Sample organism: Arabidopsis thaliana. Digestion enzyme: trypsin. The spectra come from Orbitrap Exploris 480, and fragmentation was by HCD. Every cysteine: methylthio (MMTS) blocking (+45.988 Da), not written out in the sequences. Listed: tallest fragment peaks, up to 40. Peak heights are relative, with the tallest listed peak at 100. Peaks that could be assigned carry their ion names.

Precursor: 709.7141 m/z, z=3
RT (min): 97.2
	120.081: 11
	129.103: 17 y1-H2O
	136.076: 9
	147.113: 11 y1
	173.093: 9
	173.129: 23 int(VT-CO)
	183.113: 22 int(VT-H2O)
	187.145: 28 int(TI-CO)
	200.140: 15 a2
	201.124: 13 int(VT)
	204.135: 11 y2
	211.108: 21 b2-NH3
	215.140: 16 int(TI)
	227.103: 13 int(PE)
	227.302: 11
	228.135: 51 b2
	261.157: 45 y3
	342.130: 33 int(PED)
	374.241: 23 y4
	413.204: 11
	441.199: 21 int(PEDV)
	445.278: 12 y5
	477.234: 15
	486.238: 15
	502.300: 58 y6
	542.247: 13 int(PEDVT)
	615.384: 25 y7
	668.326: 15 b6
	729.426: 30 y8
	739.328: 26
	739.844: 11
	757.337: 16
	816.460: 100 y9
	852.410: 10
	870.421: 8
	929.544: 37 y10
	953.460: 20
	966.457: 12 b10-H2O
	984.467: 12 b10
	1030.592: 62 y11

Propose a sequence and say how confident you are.
  LNPEDVTGGTITLSNIGAIGGK: 0.99

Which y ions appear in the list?
y1, y2, y3, y4, y5, y6, y7, y8, y9, y10 and y11.

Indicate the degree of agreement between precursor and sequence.
With a calculated m/z of 709.7146, the error comes to -0.7 ppm.

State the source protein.
Lipoamide acyltransferase component of branched-chain alpha-keto acid dehydrogenase complex, mitochondrial (BCE2, Q9M7Z1), residues 387 to 408 (not unique: other genes encoding it, 2).